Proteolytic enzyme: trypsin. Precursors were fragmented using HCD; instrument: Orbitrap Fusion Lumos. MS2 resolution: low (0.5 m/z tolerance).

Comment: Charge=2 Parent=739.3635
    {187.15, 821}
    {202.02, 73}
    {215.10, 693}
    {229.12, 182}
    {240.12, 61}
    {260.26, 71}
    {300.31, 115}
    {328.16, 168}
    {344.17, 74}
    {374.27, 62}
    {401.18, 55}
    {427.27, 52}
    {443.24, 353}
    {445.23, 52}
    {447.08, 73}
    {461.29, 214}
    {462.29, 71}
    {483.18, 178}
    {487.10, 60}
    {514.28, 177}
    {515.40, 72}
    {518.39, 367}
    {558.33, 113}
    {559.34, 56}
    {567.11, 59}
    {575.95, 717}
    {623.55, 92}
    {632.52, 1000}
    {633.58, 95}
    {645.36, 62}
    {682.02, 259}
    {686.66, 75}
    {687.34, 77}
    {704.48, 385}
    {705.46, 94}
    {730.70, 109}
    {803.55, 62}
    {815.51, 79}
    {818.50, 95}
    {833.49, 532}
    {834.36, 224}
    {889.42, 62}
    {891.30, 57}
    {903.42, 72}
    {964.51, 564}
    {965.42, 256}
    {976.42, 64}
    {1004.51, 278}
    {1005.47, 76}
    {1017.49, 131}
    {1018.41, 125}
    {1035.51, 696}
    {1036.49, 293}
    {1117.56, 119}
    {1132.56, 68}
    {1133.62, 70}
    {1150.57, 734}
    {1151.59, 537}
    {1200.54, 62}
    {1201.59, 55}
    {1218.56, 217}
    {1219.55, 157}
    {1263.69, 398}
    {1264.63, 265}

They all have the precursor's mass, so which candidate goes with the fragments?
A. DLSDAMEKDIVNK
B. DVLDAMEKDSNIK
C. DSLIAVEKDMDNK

B, peptide DVLDAMEKDSNIK. In terms of matched b and y ions, the counts are 7 for A, 21 for B and 1 for C.

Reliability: 0.99
Assignments: 260.26: y2; 374.27: y3; 461.29: y4; 704.48: y6; 833.49: y7; 964.51: y8; 1035.51: y9; 518.39: y9 2+; 1150.57: y10; 575.95: y10 2+; 1263.69: y11; 632.52: y11 2+; 682.02: y12 2+; 215.10: b2; 328.16: b3; 443.24: b4; 514.28: b5; 645.36: b6; 1017.49: b9; 1218.56: b11; 558.33: y5-H2O; 687.34: y6-NH3; 815.51: y7-H2O; 1132.56: y10-H2O; 1133.62: y10-NH3; 623.55: y11-H2O 2+; 1200.54: b11-H2O; 187.15: a2; 300.31: a3; 730.70: precursor-H2O 2+; 462.29: y4 13C; 515.40: b5 13C; 705.46: y6 13C; 834.36: y7 13C; 965.42: y8 13C; 1036.49: y9 13C; 1151.59: y10 13C; 1219.55: b11 13C; 1264.63: y11 13C